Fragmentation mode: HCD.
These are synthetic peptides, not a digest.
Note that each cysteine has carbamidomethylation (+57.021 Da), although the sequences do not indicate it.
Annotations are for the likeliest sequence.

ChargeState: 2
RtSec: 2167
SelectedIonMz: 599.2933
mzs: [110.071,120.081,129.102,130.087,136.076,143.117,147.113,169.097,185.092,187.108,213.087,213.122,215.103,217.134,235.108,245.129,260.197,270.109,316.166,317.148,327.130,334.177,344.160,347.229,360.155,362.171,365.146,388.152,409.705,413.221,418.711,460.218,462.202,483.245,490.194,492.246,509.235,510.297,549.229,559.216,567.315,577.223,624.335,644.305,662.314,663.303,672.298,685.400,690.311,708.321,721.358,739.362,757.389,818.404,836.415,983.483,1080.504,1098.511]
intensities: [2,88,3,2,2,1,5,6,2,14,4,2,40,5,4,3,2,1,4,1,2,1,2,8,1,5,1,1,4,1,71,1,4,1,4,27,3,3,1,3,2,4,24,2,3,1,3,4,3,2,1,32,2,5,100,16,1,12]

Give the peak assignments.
{"120.081": "F immonium", "129.102": "y(1)-H2O", "130.087": "y(1)-NH3", "136.076": "Y immonium", "147.113": "y(1)", "185.092": "internal PD-CO", "187.108": "a(2)", "213.087": "internal PD", "215.103": "b(2)", "217.134": "internal FP-CO", "245.129": "internal FP", "260.197": "y(2)", "270.109": "internal PDG", "327.130": "internal PDGG", "334.177": "a(3)", "344.160": "b(3)-H2O", "347.229": "y(3)", "360.155": "internal DFP", "362.171": "b(3)", "365.146": "internal GGYS", "409.705": "y(8)-H2O++", "418.711": "y(8)++", "483.245": "y(9)-H2O++", "490.194": "internal PDGGY", "492.246": "y(9)++", "510.297": "y(4)", "567.315": "y(5)", "577.223": "internal PDGGYS", "624.335": "y(6)", "721.358": "y(7)-H2O", "739.362": "y(7)", "818.404": "y(8)-H2O", "836.415": "y(8)", "983.483": "y(9)", "1080.504": "y(10)-H2O", "1098.511": "y(10)"}

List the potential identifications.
{"VDFPDGGYSLK": "99%"}

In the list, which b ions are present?
b2 and b3.

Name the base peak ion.
m/z 836.415 is y(8): the last 8 residues (PDGGYSLK), charge 1+.

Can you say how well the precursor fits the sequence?
A theoretical m/z of 599.2930 puts the error at +0.6 ppm.